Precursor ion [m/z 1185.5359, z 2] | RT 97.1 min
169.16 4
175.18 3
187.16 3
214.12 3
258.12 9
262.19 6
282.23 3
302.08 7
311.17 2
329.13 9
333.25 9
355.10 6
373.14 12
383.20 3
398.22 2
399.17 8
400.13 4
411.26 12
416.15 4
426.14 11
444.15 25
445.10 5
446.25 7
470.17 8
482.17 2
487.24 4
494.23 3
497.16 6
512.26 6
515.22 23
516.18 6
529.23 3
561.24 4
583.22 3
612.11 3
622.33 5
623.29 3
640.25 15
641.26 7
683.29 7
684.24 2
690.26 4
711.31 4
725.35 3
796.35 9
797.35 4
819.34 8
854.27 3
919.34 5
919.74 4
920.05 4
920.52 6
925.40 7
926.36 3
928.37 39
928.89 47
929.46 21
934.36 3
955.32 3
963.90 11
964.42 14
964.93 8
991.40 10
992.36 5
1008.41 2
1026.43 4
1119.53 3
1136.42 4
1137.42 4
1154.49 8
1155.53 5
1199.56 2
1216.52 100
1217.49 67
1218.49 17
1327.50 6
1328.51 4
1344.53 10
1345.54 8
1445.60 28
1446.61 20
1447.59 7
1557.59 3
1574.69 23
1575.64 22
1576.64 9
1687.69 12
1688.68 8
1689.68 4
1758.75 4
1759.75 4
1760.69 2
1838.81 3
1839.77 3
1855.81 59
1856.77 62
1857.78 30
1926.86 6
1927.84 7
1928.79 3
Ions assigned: 175.18 [y1 +R]; 262.19 [y2 +S]; 333.25 [y3 +A]; 446.25 [y4 +I]; 561.24 [y5 +D]; 690.26 [y6 +E]; 819.34 [y7 +E]; 934.36 [y8 +D]; 991.40 [y9 +G]; 1119.53 [y10 +Q]; 1216.52 [y11 +P]; 1344.53 [y12 +Q]; 1445.60 [y13 +T]; 1574.69 [y14 +E]; 1687.69 [y15 +L]; 1758.75 [y16 +A]; 1855.81 [y17 +P]; 928.89 [y17^2]; 1926.86 [y18 +A]; 964.42 [y18^2]; 187.16 [b2 +AD]; 302.08 [b3 +D]; 373.14 [b4 +A]; 444.15 [b5 +A]; 515.22 [b6 +A]; 612.11 [b7 +P]; 683.29 [b8 +A]; 796.35 [b9 +L]; 925.40 [b10 +E]; 1026.43 [b11 +T]; 1154.49 [b12 +Q]; 1199.56 [y11-NH3]; 1327.50 [y12-NH3]; 1557.59 [y14-NH3]; 1838.81 [y17-NH3]; 169.16 [b2-H2O]; 355.10 [b4-H2O]; 426.14 [b5-H2O]; 497.16 [b6-H2O]; 1008.41 [b11-H2O]; 1136.42 [b12-H2O]; 416.15 [a5]; 487.24 [a6]; 445.10 [b5 iso1]; 516.18 [b6 iso1]; 684.24 [b8 iso1]; 797.35 [b9 iso1]; 926.36 [b10 iso1]; 992.36 [y9 iso1]; 1155.53 [b12 iso1]; 1217.49 [y11 iso1]; 1328.51 [y12-NH3 iso1]; 1345.54 [y12 iso1]; 1446.61 [y13 iso1]; 1575.64 [y14 iso1]; 1688.68 [y15 iso1]; 1759.75 [y16 iso1]; 1839.77 [y17-NH3 iso1]; 1856.77 [y17 iso1]; 1927.84 [y18 iso1]
Matches:
  ADDAAAPALETQPQGDEEDIASR (99%)
Molecular formula: C96H152N28O42
Theoretical neutral mass: 2369.0619 Da
Error: -2.0 ppm
Share of listed intensity explained: 72%
Bond coverage: 21 of 22
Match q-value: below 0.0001
Protein: SPARC-related modular calcium-binding protein 2 (Smoc2, Q8CD91)
Position in protein: 170-192
Protein's organism: Mus musculus
Residues the ladder does not order: A1-D2

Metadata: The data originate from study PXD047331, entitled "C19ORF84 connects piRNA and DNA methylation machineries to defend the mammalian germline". Taxon: Mus musculus. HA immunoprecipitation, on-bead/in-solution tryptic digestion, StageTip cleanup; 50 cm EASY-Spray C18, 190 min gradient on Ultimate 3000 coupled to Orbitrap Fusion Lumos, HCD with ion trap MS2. Protease used: trypsin. Acquisition details: instrument Orbitrap Fusion Lumos, fragmentation HCD. The fragment scans are low resolution (about ±0.5 m/z).